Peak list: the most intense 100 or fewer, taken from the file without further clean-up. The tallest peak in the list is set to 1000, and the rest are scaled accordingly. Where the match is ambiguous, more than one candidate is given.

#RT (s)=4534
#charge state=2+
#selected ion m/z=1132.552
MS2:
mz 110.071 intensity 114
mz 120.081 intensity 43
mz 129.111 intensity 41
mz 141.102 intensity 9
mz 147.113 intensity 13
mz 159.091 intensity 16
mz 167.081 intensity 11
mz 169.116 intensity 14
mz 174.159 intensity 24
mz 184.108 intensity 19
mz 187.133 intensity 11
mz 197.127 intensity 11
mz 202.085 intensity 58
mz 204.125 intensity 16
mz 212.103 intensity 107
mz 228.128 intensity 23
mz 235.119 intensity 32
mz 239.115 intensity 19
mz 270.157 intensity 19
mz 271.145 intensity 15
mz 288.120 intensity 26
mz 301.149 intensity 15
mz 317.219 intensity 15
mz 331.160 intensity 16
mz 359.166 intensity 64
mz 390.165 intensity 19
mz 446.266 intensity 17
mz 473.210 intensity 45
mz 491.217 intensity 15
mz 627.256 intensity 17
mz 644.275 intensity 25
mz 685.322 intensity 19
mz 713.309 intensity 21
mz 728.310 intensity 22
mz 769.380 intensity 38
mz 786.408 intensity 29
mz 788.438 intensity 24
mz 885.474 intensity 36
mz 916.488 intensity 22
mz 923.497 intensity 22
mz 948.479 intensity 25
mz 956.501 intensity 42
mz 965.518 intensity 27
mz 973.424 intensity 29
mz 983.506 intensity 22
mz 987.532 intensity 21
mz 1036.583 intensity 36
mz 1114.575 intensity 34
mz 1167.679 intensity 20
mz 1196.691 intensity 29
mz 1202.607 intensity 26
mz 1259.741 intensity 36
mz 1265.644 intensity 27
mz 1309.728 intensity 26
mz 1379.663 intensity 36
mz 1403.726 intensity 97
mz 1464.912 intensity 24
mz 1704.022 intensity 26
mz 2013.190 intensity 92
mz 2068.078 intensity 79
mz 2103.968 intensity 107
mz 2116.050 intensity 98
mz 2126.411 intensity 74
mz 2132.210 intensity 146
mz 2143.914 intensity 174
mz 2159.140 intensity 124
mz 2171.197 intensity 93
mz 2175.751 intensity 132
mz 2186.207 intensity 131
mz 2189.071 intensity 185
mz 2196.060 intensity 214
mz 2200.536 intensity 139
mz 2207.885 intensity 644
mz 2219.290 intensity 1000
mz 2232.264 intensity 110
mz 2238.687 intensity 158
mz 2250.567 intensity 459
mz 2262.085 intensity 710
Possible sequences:
* TEGAIWNINSFDQWGVELGK, probability 0.55
* something else, probability 0.45
Matched peaks: F immonium 120.081, y1 147.113, W immonium 159.091, b3 288.120, y3 317.219, y4 446.266, y7 788.438, y8 916.488, y12 1379.663

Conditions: Protease used: trypsin.